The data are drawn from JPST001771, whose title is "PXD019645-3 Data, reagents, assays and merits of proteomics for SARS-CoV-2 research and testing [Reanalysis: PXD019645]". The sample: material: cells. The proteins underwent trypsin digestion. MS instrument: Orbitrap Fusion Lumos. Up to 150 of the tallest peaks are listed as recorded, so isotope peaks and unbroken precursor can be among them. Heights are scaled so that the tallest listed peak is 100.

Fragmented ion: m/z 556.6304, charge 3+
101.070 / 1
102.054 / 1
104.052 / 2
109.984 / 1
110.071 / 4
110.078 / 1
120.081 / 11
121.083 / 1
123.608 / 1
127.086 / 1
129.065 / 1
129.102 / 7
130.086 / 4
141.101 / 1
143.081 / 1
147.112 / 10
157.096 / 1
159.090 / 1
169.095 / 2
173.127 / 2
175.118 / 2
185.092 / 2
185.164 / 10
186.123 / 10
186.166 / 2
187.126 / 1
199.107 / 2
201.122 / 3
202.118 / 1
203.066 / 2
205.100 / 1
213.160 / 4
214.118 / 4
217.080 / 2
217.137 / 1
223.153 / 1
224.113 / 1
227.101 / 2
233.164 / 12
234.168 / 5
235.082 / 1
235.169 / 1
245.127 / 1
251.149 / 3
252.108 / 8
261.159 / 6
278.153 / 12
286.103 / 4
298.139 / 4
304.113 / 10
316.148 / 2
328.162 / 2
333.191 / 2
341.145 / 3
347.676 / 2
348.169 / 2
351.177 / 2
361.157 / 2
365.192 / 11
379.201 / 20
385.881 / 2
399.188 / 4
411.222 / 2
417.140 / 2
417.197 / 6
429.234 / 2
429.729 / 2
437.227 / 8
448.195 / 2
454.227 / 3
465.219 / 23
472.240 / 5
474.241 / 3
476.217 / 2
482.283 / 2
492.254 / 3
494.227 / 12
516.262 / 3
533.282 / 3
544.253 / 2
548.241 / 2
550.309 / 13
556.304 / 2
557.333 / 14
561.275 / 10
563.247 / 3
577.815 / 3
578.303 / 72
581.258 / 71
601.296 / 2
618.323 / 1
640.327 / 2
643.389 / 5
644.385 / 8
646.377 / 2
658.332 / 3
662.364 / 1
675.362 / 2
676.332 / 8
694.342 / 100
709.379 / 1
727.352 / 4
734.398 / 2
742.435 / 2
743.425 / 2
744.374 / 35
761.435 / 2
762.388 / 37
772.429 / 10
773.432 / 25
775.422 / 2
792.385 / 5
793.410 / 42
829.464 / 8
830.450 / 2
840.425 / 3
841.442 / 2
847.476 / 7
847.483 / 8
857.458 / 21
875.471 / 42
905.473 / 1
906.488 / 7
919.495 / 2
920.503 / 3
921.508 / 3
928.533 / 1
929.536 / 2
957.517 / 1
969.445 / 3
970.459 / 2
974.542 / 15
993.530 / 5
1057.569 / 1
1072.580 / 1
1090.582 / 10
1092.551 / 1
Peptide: NVNHLPSLVLSDTMK, secure
PTMs: none
Molecular formula: C72H122N20O23S
Calculated mass: 1666.8712 Da
Backbone bonds with an ion: 13 of 14
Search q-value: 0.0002
Precursor neutral mass: 1666.869 Da
Residues the ladder does not order: N1-V2
Assigned peaks: 147.112 y1 | 278.153 y2 | 379.201 y3 | 494.227 y4 | 581.258 y5 | 694.342 y6 | 347.676 y6^2 | 793.410 y7 | 906.488 y8 | 993.530 y9 | 1090.582 y10 | 214.118 b2 | 328.162 b3 | 465.219 b4 | 578.303 b5 | 675.362 b6 | 762.388 b7 | 875.471 b8 | 974.542 b9 | 129.102 y1-H2O | 130.086 y1-NH3 | 476.217 y4-H2O | 563.247 y5-H2O | 676.332 y6-H2O | 448.195 b4-NH3 | 561.275 b5-NH3 | 658.332 b6-NH3 | 744.374 b7-H2O | 857.458 b8-H2O | 429.234 b8-H2O^2 | 429.729 b8-NH3^2 | 957.517 b9-NH3 | 186.123 a2 | 437.227 a4 | 550.309 a5 | 847.476 a8 | 157.096 int. PS-CO | 173.127 int. SL-CO | 185.092 int. PS | 185.164 int. LV-CO | 201.122 int. SL | 203.066 int. SD | 213.160 int. LV | 217.080 int. DT | 223.153 int. HL-CO | 224.113 int. NH-CO | 251.149 int. HL | 252.108 int. NH | 286.103 int. SDT-H2O | 298.139 int. LSD-H2O | 304.113 int. SDT | 316.148 int. LSD | 351.177 int. VNH | 365.192 int. NHL | 417.197 int. LSDT | 104.052 imm M | 110.071 imm H | 186.166 int. LV-CO isotope | 187.126 a2 isotope